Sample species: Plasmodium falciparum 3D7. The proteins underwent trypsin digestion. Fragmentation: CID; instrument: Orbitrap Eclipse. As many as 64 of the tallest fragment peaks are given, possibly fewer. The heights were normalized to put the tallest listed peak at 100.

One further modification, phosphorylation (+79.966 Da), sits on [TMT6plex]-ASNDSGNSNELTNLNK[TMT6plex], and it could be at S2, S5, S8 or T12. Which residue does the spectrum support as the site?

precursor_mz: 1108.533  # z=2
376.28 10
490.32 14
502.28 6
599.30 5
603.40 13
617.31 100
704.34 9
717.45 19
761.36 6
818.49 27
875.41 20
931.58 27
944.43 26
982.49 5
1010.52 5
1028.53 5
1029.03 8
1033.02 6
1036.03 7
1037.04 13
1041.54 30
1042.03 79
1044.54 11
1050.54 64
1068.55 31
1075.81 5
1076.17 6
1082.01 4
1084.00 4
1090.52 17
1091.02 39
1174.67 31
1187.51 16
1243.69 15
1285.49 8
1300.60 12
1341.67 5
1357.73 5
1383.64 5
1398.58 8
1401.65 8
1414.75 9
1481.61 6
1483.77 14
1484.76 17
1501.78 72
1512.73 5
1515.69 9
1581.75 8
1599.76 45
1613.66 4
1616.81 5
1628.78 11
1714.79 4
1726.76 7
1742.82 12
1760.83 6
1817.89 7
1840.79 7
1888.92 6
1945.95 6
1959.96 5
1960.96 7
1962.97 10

b5 at 704.34, b6 at 761.36 and b7 at 875.41 will fit S8 but will not fit S5. The fragment evidence, y5 at 818.49, y6 at 931.58 and y8 at 1174.67, agrees with S8 but not with T12. Modification at S8 explains b4 at 617.31, b7 at 875.41 and y12 at 1599.76; modification at S2 does not. With the modification at S8, the peptide reads [TMT6plex]-ASNDSGNS[Phospho]NELTNLNK[TMT6plex].

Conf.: near certain
What each peak is: y1 = 376.28 | y2 = 490.32 | b3 = 502.28 | b4-H2O = 599.30 | y3 = 603.40 | b4 = 617.31 | b5 = 704.34 | y4 = 717.45 | b6 = 761.36 | y5 = 818.49 | b7 = 875.41 | y6 = 931.58 | b8-H3PO4 = 944.43 | y8 = 1174.67 | b10-H3PO4 = 1187.51 | y9-H3PO4 = 1243.69 | b10 = 1285.49 | b11-H3PO4 = 1300.60 | y9 = 1341.67 | y10-H3PO4 = 1357.73 | b11 = 1398.58 | b12-H3PO4 = 1401.65 | y11-H3PO4 = 1414.75 | b12-H2O = 1481.61 | y12-H3PO4 = 1501.78 | y11 = 1512.73 | b13-H3PO4 = 1515.69 | y12-H2O = 1581.75 | y12 = 1599.76 | b13 = 1613.66 | y13-H3PO4 = 1616.81 | b14-H3PO4 = 1628.78 | y13 = 1714.79 | b14 = 1726.76 | b15-H3PO4 = 1742.82 | y15-H3PO4 = 1817.89 | b15 = 1840.79